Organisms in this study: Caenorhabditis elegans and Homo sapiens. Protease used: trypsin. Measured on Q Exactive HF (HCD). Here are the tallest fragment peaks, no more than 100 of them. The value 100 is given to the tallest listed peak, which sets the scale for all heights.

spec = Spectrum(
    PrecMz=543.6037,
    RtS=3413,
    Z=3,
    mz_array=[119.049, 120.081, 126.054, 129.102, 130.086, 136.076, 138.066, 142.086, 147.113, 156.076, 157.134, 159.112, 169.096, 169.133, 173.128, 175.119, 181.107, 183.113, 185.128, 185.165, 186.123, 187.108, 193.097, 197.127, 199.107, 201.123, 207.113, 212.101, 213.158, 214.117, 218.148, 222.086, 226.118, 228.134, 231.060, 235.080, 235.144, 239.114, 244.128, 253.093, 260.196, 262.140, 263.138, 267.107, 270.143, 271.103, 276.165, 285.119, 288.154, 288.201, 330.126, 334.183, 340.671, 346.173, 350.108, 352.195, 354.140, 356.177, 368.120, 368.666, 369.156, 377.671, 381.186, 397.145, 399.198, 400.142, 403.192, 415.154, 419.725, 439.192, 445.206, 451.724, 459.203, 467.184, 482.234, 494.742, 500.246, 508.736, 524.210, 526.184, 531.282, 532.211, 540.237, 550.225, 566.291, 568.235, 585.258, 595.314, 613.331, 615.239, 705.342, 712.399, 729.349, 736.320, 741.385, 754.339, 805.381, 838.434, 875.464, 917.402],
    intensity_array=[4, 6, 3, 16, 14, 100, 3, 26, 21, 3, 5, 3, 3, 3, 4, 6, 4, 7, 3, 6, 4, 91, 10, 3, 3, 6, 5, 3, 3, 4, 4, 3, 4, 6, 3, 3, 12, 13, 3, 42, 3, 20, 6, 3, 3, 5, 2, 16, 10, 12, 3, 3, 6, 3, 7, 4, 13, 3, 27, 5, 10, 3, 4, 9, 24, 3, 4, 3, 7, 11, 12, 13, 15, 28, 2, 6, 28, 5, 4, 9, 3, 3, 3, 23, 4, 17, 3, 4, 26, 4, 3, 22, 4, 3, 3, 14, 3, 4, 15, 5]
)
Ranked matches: {"HDDVTK(cm)YVITHDK": 0.75, "other": 0.25}
Peaks accounted for: y1-H2O 129.102, y1-NH3 130.086, imm(Y) 136.076, y1 147.113, int VT-CO 173.128, int VT-H2O 183.113, int VI-CO 185.165, int VT 201.123, int VI 213.158, int DD 231.060, b2-H2O 235.080, int YV-CO 235.144, int TH 239.114, y2-H2O 244.128, b2 253.093, y2 262.140, int YV 263.138, int TK(cm)-H2O 270.143, int TK(cm) 288.154, int DDV 330.126, b3-H2O 350.108, int ITH 352.195, int THD 354.140, b3 368.120, b6-H2O++ 368.666, b6-NH3++ 369.156, b6++ 377.671, y3-H2O 381.186, y3 399.198, a4 439.192, b7++ 459.203, b4 467.184, y4-H2O 482.234, y4 500.246, b8++ 508.736, y8++ 531.282, a5 540.237, b5-H2O 550.225, b5 568.235, y5-H2O 595.314, y5 613.331, y6 712.399, b6-H2O 736.320, b6 754.339, y7 875.464, b7 917.402